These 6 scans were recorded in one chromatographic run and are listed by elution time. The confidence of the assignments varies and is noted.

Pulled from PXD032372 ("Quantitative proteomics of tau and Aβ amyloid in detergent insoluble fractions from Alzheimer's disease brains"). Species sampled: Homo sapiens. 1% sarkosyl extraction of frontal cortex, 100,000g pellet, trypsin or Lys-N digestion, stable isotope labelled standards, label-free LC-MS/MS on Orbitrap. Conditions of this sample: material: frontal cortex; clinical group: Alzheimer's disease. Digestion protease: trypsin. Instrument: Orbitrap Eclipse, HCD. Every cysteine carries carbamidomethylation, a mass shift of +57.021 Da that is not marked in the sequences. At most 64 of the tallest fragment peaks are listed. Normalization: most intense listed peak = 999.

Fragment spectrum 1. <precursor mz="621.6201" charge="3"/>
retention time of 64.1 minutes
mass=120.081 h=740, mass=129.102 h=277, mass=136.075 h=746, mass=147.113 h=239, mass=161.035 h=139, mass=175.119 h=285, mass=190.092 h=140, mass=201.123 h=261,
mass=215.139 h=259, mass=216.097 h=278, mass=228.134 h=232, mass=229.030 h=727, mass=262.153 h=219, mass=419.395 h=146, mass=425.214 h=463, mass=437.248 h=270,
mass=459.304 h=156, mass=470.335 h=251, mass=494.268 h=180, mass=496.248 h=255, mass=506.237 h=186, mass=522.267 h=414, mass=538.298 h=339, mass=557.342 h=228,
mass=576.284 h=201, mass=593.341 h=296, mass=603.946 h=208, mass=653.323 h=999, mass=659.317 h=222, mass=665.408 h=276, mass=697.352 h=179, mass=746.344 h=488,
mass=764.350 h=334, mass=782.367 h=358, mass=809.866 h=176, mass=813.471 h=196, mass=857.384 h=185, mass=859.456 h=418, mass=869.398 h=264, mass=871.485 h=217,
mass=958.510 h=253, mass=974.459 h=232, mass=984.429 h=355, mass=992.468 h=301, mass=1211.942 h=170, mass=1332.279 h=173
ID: ELDRYSLDSEDLYSR with an M+2 precursor - probable, 90%
Modifications: none | Chemical formula: C79H121N21O31 | Precursor neutral mass: 1861.838 Da (M+2 peak)
Labelled peaks:
mass=120.081 h=740 id=?, mass=129.102 h=277 id=?, mass=136.075 h=746 id=imm(Y), mass=147.113 h=239 id=?, mass=161.035 h=139 id=?, mass=175.119 h=285 id=y1, mass=190.092 h=140 id=?, mass=201.123 h=261 id=int(SL),
mass=215.139 h=259 id=a2, mass=216.097 h=278 id=?, mass=228.134 h=232 id=?, mass=229.030 h=727 id=?, mass=262.153 h=219 id=y2, mass=419.395 h=146 id=?, mass=425.214 h=463 id=y3, mass=437.248 h=270 id=?,
mass=459.304 h=156 id=?, mass=470.335 h=251 id=?, mass=494.268 h=180 id=?, mass=496.248 h=255 id=b4-H2O, mass=506.237 h=186 id=?, mass=522.267 h=414 id=?, mass=538.298 h=339 id=y4, mass=557.342 h=228 id=?,
mass=576.284 h=201 id=?, mass=593.341 h=296 id=?, mass=603.946 h=208 id=?, mass=653.323 h=999 id=y5, mass=659.317 h=222 id=b5-H2O, mass=665.408 h=276 id=?, mass=697.352 h=179 id=?, mass=746.344 h=488 id=b6-H2O,
mass=764.350 h=334 id=b6, mass=782.367 h=358 id=y6, mass=809.866 h=176 id=y13++, mass=813.471 h=196 id=?, mass=857.384 h=185 id=?, mass=859.456 h=418 id=?, mass=869.398 h=264 id=y7, mass=871.485 h=217 id=?,
mass=958.510 h=253 id=?, mass=974.459 h=232 id=b8-H2O, mass=984.429 h=355 id=y8, mass=992.468 h=301 id=b8, mass=1211.942 h=170 id=?, mass=1332.279 h=173 id=?

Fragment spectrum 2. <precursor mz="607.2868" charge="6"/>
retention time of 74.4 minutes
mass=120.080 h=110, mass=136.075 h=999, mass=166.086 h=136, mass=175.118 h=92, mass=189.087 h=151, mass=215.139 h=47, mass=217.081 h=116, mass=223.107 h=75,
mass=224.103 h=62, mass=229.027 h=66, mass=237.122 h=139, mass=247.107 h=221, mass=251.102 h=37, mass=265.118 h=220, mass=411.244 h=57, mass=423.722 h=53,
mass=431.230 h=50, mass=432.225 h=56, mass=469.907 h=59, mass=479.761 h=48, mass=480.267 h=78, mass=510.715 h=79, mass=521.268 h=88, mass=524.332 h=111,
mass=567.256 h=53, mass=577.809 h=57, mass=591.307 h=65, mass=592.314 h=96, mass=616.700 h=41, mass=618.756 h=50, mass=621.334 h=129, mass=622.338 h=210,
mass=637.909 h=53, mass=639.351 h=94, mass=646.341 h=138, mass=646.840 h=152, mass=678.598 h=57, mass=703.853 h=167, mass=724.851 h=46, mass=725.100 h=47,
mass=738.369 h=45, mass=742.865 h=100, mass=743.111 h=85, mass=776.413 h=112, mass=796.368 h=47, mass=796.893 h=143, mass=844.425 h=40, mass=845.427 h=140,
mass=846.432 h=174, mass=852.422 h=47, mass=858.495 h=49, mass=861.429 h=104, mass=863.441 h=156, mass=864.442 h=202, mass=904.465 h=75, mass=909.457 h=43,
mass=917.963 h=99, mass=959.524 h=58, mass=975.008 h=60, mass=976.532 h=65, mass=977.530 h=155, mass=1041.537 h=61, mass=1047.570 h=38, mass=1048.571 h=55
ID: EYYSEADASHCIHQILESVN(deam)HIHQHDIVHR - probable, 90%
Modifications: deamidation on N20 | Chemical formula: C157H232N48O51S | Precursor error: +0.4 ppm | Precursor neutral mass: 3637.677 Da
Labelled peaks:
mass=120.080 h=110 id=?, mass=136.075 h=999 id=imm(Y), mass=166.086 h=136 id=?, mass=175.118 h=92 id=y1, mass=189.087 h=151 id=int(SE-CO), mass=215.139 h=47 id=?, mass=217.081 h=116 id=int(SE), mass=223.107 h=75 id=int(YS-CO),
mass=224.103 h=62 id=?, mass=229.027 h=66 id=?, mass=237.122 h=139 id=?, mass=247.107 h=221 id=?, mass=251.102 h=37 id=int(YS), mass=265.118 h=220 id=a2, mass=411.244 h=57 id=y3, mass=423.722 h=53 id=?,
mass=431.230 h=50 id=y10+++, mass=432.225 h=56 id=?, mass=469.907 h=59 id=?, mass=479.761 h=48 id=?, mass=480.267 h=78 id=?, mass=510.715 h=79 id=?, mass=521.268 h=88 id=y8++, mass=524.332 h=111 id=y4,
mass=567.256 h=53 id=?, mass=577.809 h=57 id=y9++, mass=591.307 h=65 id=?, mass=592.314 h=96 id=?, mass=616.700 h=41 id=?, mass=618.756 h=50 id=?, mass=621.334 h=129 id=?, mass=622.338 h=210 id=y5-NH3,
mass=637.909 h=53 id=?, mass=639.351 h=94 id=y5, mass=646.341 h=138 id=y10++, mass=646.840 h=152 id=y10++ M+1, mass=678.598 h=57 id=?, mass=703.853 h=167 id=y11++, mass=724.851 h=46 id=?, mass=725.100 h=47 id=?,
mass=738.369 h=45 id=y18+++, mass=742.865 h=100 id=?, mass=743.111 h=85 id=?, mass=776.413 h=112 id=y6, mass=796.368 h=47 id=?, mass=796.893 h=143 id=y13++, mass=844.425 h=40 id=?, mass=845.427 h=140 id=?,
mass=846.432 h=174 id=?, mass=852.422 h=47 id=y14-H2O++, mass=858.495 h=49 id=?, mass=861.429 h=104 id=y14++, mass=863.441 h=156 id=?, mass=864.442 h=202 id=?, mass=904.465 h=75 id=y7, mass=909.457 h=43 id=y15-NH3++,
mass=917.963 h=99 id=y15++, mass=959.524 h=58 id=?, mass=975.008 h=60 id=?, mass=976.532 h=65 id=?, mass=977.530 h=155 id=?, mass=1041.537 h=61 id=y8, mass=1047.570 h=38 id=?, mass=1048.571 h=55 id=?

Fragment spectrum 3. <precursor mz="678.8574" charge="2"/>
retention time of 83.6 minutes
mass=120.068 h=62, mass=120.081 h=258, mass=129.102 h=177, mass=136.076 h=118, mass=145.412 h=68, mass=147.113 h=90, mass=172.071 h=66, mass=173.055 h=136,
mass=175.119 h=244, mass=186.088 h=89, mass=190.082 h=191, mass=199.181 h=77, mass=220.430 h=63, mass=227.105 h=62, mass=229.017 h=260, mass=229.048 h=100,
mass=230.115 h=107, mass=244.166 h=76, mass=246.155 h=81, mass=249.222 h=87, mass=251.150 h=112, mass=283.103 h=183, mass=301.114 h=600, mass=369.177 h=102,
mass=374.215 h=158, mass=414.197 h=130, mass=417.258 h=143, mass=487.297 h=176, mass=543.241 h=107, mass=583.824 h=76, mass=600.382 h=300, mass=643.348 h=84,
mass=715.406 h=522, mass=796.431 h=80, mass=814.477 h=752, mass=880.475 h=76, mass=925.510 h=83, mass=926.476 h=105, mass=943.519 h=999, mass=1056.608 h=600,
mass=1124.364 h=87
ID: N(deam)GQLEVDIIQAR - secure, 98%
Modifications: deamidation on N1 | Chemical formula: C57H97N17O21 | Precursor error: -3.1 ppm | Precursor neutral mass: 1355.700 Da
Labelled peaks:
mass=120.068 h=62 id=?, mass=120.081 h=258 id=?, mass=129.102 h=177 id=?, mass=136.076 h=118 id=?, mass=145.412 h=68 id=?, mass=147.113 h=90 id=?, mass=172.071 h=66 id=?, mass=173.055 h=136 id=b2,
mass=175.119 h=244 id=y1, mass=186.088 h=89 id=int(GQ), mass=190.082 h=191 id=?, mass=199.181 h=77 id=?, mass=220.430 h=63 id=?, mass=227.105 h=62 id=?, mass=229.017 h=260 id=?, mass=229.048 h=100 id=?,
mass=230.115 h=107 id=?, mass=244.166 h=76 id=?, mass=246.155 h=81 id=y2, mass=249.222 h=87 id=?, mass=251.150 h=112 id=?, mass=283.103 h=183 id=b3-H2O, mass=301.114 h=600 id=b3, mass=369.177 h=102 id=?,
mass=374.215 h=158 id=y3, mass=414.197 h=130 id=b4, mass=417.258 h=143 id=?, mass=487.297 h=176 id=y4, mass=543.241 h=107 id=b5, mass=583.824 h=76 id=y10-H2O++, mass=600.382 h=300 id=y5, mass=643.348 h=84 id=?,
mass=715.406 h=522 id=y6, mass=796.431 h=80 id=?, mass=814.477 h=752 id=y7, mass=880.475 h=76 id=?, mass=925.510 h=83 id=y8-H2O, mass=926.476 h=105 id=?, mass=943.519 h=999 id=y8, mass=1056.608 h=600 id=y9,
mass=1124.364 h=87 id=?

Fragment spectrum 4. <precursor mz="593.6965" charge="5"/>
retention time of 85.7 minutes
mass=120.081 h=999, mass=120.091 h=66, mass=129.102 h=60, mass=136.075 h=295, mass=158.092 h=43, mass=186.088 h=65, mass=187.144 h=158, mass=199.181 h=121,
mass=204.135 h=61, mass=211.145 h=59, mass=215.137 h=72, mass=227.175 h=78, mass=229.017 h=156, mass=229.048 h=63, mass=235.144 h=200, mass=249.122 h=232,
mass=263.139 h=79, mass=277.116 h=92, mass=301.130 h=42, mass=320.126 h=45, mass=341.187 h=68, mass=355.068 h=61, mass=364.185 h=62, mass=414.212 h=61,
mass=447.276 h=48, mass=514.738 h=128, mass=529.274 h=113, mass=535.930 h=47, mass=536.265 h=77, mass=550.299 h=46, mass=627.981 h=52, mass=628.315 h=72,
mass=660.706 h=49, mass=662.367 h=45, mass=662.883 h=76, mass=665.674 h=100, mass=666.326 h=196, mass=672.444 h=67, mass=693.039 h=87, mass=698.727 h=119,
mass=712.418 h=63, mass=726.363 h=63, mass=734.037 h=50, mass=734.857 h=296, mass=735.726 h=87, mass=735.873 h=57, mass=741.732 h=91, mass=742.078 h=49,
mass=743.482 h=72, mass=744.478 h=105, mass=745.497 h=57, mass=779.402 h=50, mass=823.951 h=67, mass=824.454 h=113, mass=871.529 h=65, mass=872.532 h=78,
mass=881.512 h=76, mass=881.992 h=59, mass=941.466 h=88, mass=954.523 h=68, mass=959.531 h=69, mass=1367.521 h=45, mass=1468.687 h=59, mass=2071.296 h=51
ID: YVTLSSN(deam)GFLLYHPSINDYIHSTHGK - favoured, 80% or YVTLSSNGFLLYHPSINDYIHSTHGK with an M+1 precursor - outside chance, 5%
Either deamidation, or the instrument picked a heavier isotope.
Precursor neutral mass: 2963.446 Da
Labelled peaks (best match):
mass=120.081 h=999 id=imm(F), mass=120.091 h=66 id=?, mass=129.102 h=60 id=y1-H2O, mass=136.075 h=295 id=imm(Y), mass=158.092 h=43 id=?, mass=186.088 h=65 id=?, mass=187.144 h=158 id=int(TL-CO), mass=199.181 h=121 id=int(LL-CO),
mass=204.135 h=61 id=y2, mass=211.145 h=59 id=?, mass=215.137 h=72 id=int(TL), mass=227.175 h=78 id=int(LL), mass=229.017 h=156 id=?, mass=229.048 h=63 id=?, mass=235.144 h=200 id=a2, mass=249.122 h=232 id=?,
mass=263.139 h=79 id=b2, mass=277.116 h=92 id=?, mass=301.130 h=42 id=int(YH), mass=320.126 h=45 id=int(N(deam)GF), mass=341.187 h=68 id=y3, mass=355.068 h=61 id=?, mass=364.185 h=62 id=b3, mass=414.212 h=61 id=int(LYH),
mass=447.276 h=48 id=?, mass=514.738 h=128 id=?, mass=529.274 h=113 id=y5, mass=535.930 h=47 id=y14+++, mass=536.265 h=77 id=y14+++ M+1, mass=550.299 h=46 id=?, mass=627.981 h=52 id=y16+++, mass=628.315 h=72 id=y16+++ M+1,
mass=660.706 h=49 id=?, mass=662.367 h=45 id=?, mass=662.883 h=76 id=?, mass=665.674 h=100 id=y17+++, mass=666.326 h=196 id=y6, mass=672.444 h=67 id=?, mass=693.039 h=87 id=?, mass=698.727 h=119 id=?,
mass=712.418 h=63 id=?, mass=726.363 h=63 id=?, mass=734.037 h=50 id=?, mass=734.857 h=296 id=y13++, mass=735.726 h=87 id=?, mass=735.873 h=57 id=?, mass=741.732 h=91 id=?, mass=742.078 h=49 id=?,
mass=743.482 h=72 id=?, mass=744.478 h=105 id=?, mass=745.497 h=57 id=?, mass=779.402 h=50 id=y7, mass=823.951 h=67 id=?, mass=824.454 h=113 id=?, mass=871.529 h=65 id=?, mass=872.532 h=78 id=?,
mass=881.512 h=76 id=?, mass=881.992 h=59 id=?, mass=941.466 h=88 id=y16++, mass=954.523 h=68 id=?, mass=959.531 h=69 id=?, mass=1367.521 h=45 id=?, mass=1468.687 h=59 id=?, mass=2071.296 h=51 id=?

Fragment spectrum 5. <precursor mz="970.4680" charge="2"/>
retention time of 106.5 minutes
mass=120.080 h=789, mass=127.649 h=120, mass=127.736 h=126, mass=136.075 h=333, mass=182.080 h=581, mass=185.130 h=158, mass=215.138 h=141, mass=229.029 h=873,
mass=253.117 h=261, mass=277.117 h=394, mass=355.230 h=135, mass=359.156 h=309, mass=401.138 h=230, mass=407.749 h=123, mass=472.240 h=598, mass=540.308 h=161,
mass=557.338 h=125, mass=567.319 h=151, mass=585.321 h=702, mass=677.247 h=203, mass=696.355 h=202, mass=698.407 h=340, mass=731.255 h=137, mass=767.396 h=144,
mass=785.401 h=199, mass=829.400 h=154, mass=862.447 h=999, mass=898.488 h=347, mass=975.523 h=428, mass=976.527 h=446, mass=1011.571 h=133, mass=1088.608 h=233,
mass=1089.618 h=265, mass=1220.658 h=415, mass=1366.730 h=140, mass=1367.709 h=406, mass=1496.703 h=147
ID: ITEQLIEAINNGDFEAY - secure, 99%
Modifications: none | Chemical formula: C86H130N20O31 | Precursor error: +0.2 ppm | Precursor neutral mass: 1938.921 Da | Peptide ends: one end was not made by the enzyme
Labelled peaks:
mass=120.080 h=789 id=imm(F), mass=127.649 h=120 id=?, mass=127.736 h=126 id=?, mass=136.075 h=333 id=imm(Y), mass=182.080 h=581 id=y1, mass=185.130 h=158 id=?, mass=215.138 h=141 id=b2, mass=229.029 h=873 id=?,
mass=253.117 h=261 id=y2, mass=277.117 h=394 id=?, mass=355.230 h=135 id=int(QLI), mass=359.156 h=309 id=int(TEQ), mass=401.138 h=230 id=int(NNGD), mass=407.749 h=123 id=?, mass=472.240 h=598 id=b4, mass=540.308 h=161 id=?,
mass=557.338 h=125 id=?, mass=567.319 h=151 id=b5-H2O, mass=585.321 h=702 id=b5, mass=677.247 h=203 id=?, mass=696.355 h=202 id=?, mass=698.407 h=340 id=b6, mass=731.255 h=137 id=?, mass=767.396 h=144 id=?,
mass=785.401 h=199 id=?, mass=829.400 h=154 id=?, mass=862.447 h=999 id=?, mass=898.488 h=347 id=b8, mass=975.523 h=428 id=?, mass=976.527 h=446 id=?, mass=1011.571 h=133 id=b9, mass=1088.608 h=233 id=?,
mass=1089.618 h=265 id=?, mass=1220.658 h=415 id=?, mass=1366.730 h=140 id=?, mass=1367.709 h=406 id=?, mass=1496.703 h=147 id=?

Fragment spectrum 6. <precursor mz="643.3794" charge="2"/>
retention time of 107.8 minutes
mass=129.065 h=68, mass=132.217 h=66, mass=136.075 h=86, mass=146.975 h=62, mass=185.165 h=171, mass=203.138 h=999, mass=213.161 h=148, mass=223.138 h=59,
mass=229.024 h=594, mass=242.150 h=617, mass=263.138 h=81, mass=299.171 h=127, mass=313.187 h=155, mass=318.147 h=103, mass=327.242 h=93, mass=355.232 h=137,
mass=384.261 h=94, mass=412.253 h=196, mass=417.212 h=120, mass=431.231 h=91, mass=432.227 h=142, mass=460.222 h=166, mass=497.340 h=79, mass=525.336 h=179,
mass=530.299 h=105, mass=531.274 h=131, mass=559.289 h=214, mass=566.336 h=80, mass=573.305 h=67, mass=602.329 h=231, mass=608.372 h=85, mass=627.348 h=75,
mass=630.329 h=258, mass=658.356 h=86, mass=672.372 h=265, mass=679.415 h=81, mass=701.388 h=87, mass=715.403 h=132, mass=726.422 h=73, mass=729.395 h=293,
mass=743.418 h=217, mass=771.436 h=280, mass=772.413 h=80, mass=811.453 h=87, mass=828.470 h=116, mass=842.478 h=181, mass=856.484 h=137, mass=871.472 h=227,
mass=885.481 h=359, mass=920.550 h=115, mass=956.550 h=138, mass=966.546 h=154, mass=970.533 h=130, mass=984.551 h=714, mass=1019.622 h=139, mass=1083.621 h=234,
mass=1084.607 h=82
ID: GAIIGLM(ox)VGGVVIA - secure, 99%
Modifications: oxidation on M7 | Chemical formula: C58H104N14O16S | Precursor error: -2.6 ppm | Precursor neutral mass: 1284.744 Da | Peptide ends: one end was not made by the enzyme
Labelled peaks:
mass=129.065 h=68 id=b2, mass=132.217 h=66 id=?, mass=136.075 h=86 id=?, mass=146.975 h=62 id=?, mass=185.165 h=171 id=int(VI-CO), mass=203.138 h=999 id=y2, mass=213.161 h=148 id=int(VI), mass=223.138 h=59 id=?,
mass=229.024 h=594 id=?, mass=242.150 h=617 id=b3, mass=263.138 h=81 id=?, mass=299.171 h=127 id=?, mass=313.187 h=155 id=int(VGGV), mass=318.147 h=103 id=int(GLM(ox)), mass=327.242 h=93 id=?, mass=355.232 h=137 id=b4,
mass=384.261 h=94 id=a5, mass=412.253 h=196 id=b5, mass=417.212 h=120 id=int(GLM(ox)V), mass=431.231 h=91 id=int(IGLM(ox)), mass=432.227 h=142 id=?, mass=460.222 h=166 id=?, mass=497.340 h=79 id=a6, mass=525.336 h=179 id=b6,
mass=530.299 h=105 id=?, mass=531.274 h=131 id=?, mass=559.289 h=214 id=?, mass=566.336 h=80 id=?, mass=573.305 h=67 id=?, mass=602.329 h=231 id=?, mass=608.372 h=85 id=b7-CH4SO, mass=627.348 h=75 id=?,
mass=630.329 h=258 id=?, mass=658.356 h=86 id=?, mass=672.372 h=265 id=b7, mass=679.415 h=81 id=?, mass=701.388 h=87 id=?, mass=715.403 h=132 id=?, mass=726.422 h=73 id=?, mass=729.395 h=293 id=?,
mass=743.418 h=217 id=?, mass=771.436 h=280 id=b8, mass=772.413 h=80 id=?, mass=811.453 h=87 id=?, mass=828.470 h=116 id=b9, mass=842.478 h=181 id=?, mass=856.484 h=137 id=?, mass=871.472 h=227 id=?,
mass=885.481 h=359 id=b10, mass=920.550 h=115 id=b11-CH4SO, mass=956.550 h=138 id=a11, mass=966.546 h=154 id=b11-H2O, mass=970.533 h=130 id=?, mass=984.551 h=714 id=b11, mass=1019.622 h=139 id=b12-CH4SO, mass=1083.621 h=234 id=b12,
mass=1084.607 h=82 id=?